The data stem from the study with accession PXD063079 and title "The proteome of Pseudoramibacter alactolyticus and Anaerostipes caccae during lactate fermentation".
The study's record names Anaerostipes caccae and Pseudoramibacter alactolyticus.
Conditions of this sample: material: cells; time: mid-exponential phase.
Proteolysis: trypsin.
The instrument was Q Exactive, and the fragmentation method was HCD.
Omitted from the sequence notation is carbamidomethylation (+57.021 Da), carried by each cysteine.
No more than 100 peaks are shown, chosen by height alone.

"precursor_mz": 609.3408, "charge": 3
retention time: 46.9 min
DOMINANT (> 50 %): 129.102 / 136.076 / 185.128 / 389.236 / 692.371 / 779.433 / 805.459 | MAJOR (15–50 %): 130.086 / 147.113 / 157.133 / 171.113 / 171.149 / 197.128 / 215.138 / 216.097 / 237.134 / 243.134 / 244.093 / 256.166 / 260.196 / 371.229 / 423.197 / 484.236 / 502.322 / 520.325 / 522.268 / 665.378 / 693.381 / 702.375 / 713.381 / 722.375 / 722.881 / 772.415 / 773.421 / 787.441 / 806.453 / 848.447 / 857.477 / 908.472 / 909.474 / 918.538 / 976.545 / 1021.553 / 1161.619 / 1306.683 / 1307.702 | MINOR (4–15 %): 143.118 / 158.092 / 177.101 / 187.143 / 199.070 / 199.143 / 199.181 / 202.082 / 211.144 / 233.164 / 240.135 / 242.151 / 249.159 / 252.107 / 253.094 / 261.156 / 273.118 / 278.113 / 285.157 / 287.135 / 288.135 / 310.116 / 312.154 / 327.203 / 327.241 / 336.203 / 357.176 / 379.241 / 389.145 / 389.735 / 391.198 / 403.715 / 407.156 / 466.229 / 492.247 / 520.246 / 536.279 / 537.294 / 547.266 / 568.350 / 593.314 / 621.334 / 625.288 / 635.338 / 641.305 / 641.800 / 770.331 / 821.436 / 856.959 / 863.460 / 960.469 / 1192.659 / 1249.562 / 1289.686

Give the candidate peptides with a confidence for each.
1) IAVVHN(deam)GIIENYIELK - 0.98

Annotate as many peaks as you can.
b8 (805.459), b7 (692.371), imm(Y) (136.076), b2 (185.128), y6 (779.433), y1-H2O (129.102), y3 (389.236), y7 (908.472), a2 (157.133), y3-H2O (371.229), y2 (260.196), y1 (147.113), int(EN-CO) (216.097), y5 (665.378), y8 (1021.553), y4 (502.322), y11 (1306.683), y12++ M+1 (722.881), y7 M+1 (909.474), int(IE-CO) (215.138), y12++ (722.375), b9 (918.538), int(IE) (243.134), b5 (520.325), int(HN(deam)GI) (423.197), y1-NH3 (130.086), int(VV-CO) (171.149), int(EN) (244.093), b8-H2O (787.441), int(AV) (171.113), y15-NH3++ (848.447), int(VH) (237.134), b11 (1161.619), b7 M+1 (693.381), int(NY) (278.113), int(VVH) (336.203), int(ENY) (407.156), int(HN(deam)G) (310.116), int(NYI) (391.198), int(HN(deam)) (253.094), y14++ (821.436), y15++ (856.959), int(AV-CO) (143.118), int(IEN) (357.176), int(ENY-H2O) (389.145), int(VV) (199.143)

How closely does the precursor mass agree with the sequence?
theoretical_mz=609.3401; error=+1.1 ppm.